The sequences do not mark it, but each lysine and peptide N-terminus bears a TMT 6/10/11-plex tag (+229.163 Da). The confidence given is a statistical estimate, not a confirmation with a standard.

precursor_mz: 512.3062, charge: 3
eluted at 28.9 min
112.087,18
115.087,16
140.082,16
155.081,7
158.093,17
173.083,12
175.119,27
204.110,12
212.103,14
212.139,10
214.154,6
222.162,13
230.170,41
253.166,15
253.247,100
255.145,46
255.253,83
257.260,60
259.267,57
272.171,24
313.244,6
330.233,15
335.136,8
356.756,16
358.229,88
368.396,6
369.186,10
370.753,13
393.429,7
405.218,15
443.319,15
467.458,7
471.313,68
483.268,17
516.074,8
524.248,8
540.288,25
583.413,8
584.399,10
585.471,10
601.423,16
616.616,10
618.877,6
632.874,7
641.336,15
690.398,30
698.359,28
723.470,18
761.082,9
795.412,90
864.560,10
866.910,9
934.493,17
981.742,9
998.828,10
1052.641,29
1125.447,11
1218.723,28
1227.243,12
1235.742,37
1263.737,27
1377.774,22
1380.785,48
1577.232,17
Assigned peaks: 175.12: y1+, 272.17: y2+, 483.27: y4+, 540.29: y5+, 641.34: y6+, 698.36: y7+, 795.41: y8+, 358.23: b1+, 471.31: b2+, 584.40: b3+, 370.75: b4++, 1052.64: b8+, 1263.74: b10+, 158.09: y1-NH3+, 255.15: y2-NH3+, 369.19: y3-NH3+, 934.49: y9-NH3+, 723.47: b4-NH3+, 330.23: a1+, 443.32: a2+, 1235.74: a10+, 155.08: PG internal, 212.10: PN internal, 524.25: PGTGPN internal, 112.09: imm(R-NH3), 230.17: intact tag
Likeliest peptide: QIIRPGTGPNPR
Confidence in the match: confident
Runners-up: nothing close
Elemental formula: C64[13C]4H116N21[15N]O18 | Bond coverage: 10 of 11 | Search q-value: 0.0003 | Order not fixed by the main ion series: P9-N10

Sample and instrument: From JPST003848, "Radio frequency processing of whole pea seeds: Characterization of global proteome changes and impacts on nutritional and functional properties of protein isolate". The material is from Lathyrus oleraceus subsp. oleraceus. Sample details: material: seed protein isolate. Cleavage enzyme: trypsin. Spectra from Q Exactive.